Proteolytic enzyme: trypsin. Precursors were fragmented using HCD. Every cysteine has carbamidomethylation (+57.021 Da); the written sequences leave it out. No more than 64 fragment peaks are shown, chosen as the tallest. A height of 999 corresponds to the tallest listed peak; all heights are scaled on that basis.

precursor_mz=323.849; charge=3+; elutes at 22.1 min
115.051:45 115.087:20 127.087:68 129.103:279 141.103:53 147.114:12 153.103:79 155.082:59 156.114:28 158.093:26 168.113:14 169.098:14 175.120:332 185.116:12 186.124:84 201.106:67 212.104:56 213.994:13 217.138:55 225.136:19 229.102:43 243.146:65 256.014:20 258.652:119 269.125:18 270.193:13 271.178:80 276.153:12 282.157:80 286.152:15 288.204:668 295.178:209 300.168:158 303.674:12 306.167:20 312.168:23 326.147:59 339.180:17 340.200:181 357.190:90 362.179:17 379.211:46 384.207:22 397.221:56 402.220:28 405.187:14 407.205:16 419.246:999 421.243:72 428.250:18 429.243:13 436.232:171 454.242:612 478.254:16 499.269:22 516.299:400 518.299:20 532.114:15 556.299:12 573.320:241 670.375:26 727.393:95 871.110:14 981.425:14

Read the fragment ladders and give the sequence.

Precursor m/z = 323.849, charge = 3+, neutral mass = 968.525 Da.

From the C-terminus, the y series, with water plus one proton (19.018) as its origin:
y1 175.120: +156.102 = R
y2 288.204: +113.084 = L/I
y3 419.246: +131.042 = M
y4 516.299: +97.053 = P
y5 573.320: +57.021 = G
y6 670.375: +97.055 = P
y7 727.393: +57.018 = G
Intact peptide (MH+) less the final y ion: 242.14 = a gap that may be E + L/I, or K + N (this step gives no order)

b ladder as read from the N-terminus, with a proton (1.007) as the base:
b ion 115.051: +114.044 = maybe N, or G + G
b ion 243.146: +128.095 = K
b ion 300.168: +57.022 = G
b ion 397.221: +97.053 = P
b ion 454.242: +57.021 = G

Reading, N- to C-terminus: {114.044}KGPGPMLR (unresolved stretches are given as masses). I and L are not distinguished.

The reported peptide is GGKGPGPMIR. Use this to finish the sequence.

114.044 Da is GG, whose residues add up to 114.043.
Peptide mass: 968.523 Da (calculated).

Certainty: secure
Peaks accounted for:
* 115.05 = b(2)
* 127.09 = internal GP-CO
* 155.08 = internal GP
* 158.09 = y(1)-NH3
* 175.12 = y(1)
* 186.12 = internal GK
* 201.11 = internal PM-CO
* 212.10 = internal GPG
* 225.14 = b(3)-H2O
* 229.10 = internal PM
* 243.15 = b(3)
* 258.65 = y(4)++
* 270.19 = y(2)-H2O
* 271.18 = y(2)-NH3
* 276.15 = b(7)++
* 282.16 = b(4)-H2O
* 288.20 = y(2)
* 300.17 = b(4)
* 340.20 = internal GKGP
* 379.21 = b(5)-H2O
* 397.22 = b(5)
* 402.22 = y(3)-NH3
* 419.25 = y(3)
* 428.25 = y(8)++
* 436.23 = b(6)-H2O
* 454.24 = b(6)
* 499.27 = y(4)-NH3
* 516.30 = y(4)
* 556.30 = y(5)-NH3
* 573.32 = y(5)
* 670.38 = y(6)
* 727.39 = y(7)